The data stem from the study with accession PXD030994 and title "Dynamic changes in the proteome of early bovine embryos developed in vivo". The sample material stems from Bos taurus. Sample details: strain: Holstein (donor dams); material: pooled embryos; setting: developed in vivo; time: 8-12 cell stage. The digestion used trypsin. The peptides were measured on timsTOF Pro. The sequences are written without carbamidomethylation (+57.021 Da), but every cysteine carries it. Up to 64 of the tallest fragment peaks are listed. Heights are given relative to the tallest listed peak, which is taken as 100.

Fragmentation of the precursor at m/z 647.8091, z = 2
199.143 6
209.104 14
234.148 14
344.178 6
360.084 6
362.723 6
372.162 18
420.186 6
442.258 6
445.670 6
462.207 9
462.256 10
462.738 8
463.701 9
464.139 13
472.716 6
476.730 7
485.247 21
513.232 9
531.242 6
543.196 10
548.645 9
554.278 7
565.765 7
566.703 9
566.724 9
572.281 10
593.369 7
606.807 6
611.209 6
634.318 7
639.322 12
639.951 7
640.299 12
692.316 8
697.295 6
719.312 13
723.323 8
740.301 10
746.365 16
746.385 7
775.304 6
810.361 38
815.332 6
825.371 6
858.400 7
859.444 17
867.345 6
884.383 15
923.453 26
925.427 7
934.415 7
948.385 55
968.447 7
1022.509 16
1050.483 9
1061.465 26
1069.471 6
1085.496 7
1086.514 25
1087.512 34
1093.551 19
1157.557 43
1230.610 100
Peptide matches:
* HAYLSM[+15.9949]NDISK, probability 0.99
Chemical formula: C55H87N15O19S; Precursor mass error: +1.0 ppm; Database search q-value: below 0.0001; From protein: Collectin-43 (CL43, P42916); Position in protein: 253-263; Species: Bos taurus; Measured neutral mass: 1293.604 Da
Fragment ions: b2 at 209.10 | y2 at 234.15 | a3 at 344.18 | b3 at 372.16 | y4 at 462.26 | b4 at 485.25 | b9²⁺ at 531.24 | b5-H2O at 554.28 | b5 at 572.28 | b6 at 719.31 | y6 at 723.32 | y7-CH4SO at 746.37 | y7 at 810.36 | y8-CH4SO at 859.44 | b8-CH4SO at 884.38 | y8 at 923.45 | b8 at 948.39 | y9-CH4SO at 1022.51 | b9 at 1061.47 | y9-NH3 at 1069.47 | y9 at 1086.51 | y9+i at 1087.51 | y10-CH4SO at 1093.55 | y10 at 1157.56